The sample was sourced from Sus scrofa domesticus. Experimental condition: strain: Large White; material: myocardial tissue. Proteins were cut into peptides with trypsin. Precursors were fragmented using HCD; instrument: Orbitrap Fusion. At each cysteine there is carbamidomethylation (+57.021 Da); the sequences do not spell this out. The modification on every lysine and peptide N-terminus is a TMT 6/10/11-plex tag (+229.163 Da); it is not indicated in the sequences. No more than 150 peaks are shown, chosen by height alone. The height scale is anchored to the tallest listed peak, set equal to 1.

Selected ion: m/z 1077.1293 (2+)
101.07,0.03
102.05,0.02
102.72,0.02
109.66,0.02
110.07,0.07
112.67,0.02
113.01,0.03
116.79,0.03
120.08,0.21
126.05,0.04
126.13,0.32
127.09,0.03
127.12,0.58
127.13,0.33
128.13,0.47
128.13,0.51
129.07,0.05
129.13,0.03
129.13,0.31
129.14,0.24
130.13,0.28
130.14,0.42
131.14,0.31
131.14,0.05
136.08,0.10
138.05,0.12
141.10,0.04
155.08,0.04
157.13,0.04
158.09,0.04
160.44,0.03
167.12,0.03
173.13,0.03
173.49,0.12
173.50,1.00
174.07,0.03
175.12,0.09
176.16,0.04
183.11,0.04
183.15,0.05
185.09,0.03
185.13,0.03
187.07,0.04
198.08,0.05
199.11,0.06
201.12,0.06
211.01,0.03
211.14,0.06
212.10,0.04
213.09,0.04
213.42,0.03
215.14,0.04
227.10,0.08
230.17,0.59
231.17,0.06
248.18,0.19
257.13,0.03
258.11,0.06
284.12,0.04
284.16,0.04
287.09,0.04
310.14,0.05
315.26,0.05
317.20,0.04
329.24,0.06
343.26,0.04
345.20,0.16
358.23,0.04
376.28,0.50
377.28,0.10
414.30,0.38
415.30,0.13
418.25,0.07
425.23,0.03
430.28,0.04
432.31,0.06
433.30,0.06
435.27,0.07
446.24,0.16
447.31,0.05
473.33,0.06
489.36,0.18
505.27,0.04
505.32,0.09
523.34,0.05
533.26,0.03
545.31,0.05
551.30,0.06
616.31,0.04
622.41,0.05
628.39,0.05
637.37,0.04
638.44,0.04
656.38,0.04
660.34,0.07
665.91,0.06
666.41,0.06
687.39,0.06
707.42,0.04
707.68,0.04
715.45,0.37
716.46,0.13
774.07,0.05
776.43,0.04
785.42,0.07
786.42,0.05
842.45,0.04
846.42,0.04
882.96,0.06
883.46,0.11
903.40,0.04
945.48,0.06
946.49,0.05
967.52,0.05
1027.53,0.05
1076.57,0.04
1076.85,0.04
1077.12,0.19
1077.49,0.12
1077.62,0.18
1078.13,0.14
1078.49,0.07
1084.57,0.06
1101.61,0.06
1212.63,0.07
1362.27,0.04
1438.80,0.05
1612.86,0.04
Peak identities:
imm(Q) 101.07
imm(E) 102.05
tag reporter 126.13
tag reporter 127.12
tag reporter 127.13
tag reporter 128.13
tag reporter 128.13
tag reporter 129.13
tag reporter 129.13
tag reporter 129.14
tag reporter 130.13
tag reporter 130.14
tag reporter 131.14
tag reporter 131.14
tag ion 230.17
tag ion isotope 231.17
a1 317.20
b1 345.20
y1 376.28
y1 isotope 377.28
a2 418.25
b2 446.24
y2 489.36
a4 628.39
b4 656.38
y4 715.45
y4 isotope 716.46
b5 785.42
b5 isotope 786.42
b6 842.45
precursor++ 1077.12
precursor++ isotope 1077.62
precursor++ 2nd isotope 1078.13
b8 1084.57
b9 1212.63
b11 1438.80
Interpretation: DTPLEGLEQLLPELK
Confidence: 99%
Calculated mass: 2152.2397 Da
Precursor error: +2.0 ppm
Bonds covered: 10 of 14
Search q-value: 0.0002
Neutral mass: 2152.244 Da